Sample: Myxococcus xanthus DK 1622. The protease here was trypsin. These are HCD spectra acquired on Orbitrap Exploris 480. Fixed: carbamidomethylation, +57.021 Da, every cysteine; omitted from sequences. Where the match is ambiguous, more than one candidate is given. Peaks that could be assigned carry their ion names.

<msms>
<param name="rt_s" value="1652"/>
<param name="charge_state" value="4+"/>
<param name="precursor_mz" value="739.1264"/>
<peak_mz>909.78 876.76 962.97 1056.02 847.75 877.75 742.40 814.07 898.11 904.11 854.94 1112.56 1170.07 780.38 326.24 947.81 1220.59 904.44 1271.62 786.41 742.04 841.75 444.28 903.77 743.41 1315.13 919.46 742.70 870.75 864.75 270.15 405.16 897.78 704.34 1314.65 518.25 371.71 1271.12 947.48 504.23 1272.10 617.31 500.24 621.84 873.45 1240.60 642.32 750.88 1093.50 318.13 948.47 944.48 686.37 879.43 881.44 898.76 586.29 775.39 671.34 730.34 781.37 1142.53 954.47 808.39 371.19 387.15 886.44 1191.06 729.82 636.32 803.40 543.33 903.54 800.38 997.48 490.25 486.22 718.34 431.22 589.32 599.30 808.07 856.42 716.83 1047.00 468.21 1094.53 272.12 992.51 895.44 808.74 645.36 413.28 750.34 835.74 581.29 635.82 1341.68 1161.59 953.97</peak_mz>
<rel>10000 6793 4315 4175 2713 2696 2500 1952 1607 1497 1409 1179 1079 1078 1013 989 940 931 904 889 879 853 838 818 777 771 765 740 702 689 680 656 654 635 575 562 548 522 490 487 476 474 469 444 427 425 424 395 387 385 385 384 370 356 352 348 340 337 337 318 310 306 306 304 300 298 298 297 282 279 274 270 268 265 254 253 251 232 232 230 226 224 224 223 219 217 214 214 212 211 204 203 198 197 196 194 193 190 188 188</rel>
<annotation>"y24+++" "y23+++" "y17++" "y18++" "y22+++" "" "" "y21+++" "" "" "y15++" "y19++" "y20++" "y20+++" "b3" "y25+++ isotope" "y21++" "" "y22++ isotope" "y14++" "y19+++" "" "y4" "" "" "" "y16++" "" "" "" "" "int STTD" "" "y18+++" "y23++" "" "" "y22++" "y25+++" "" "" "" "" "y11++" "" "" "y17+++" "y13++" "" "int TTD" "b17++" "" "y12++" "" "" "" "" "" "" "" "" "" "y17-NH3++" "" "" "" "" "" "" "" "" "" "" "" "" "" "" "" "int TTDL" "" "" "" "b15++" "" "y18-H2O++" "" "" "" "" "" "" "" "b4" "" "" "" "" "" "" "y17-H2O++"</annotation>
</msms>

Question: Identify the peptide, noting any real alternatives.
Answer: IIVSTTDLWSEHAEEALRDQNTPVTK
Conf.: very strong, 99%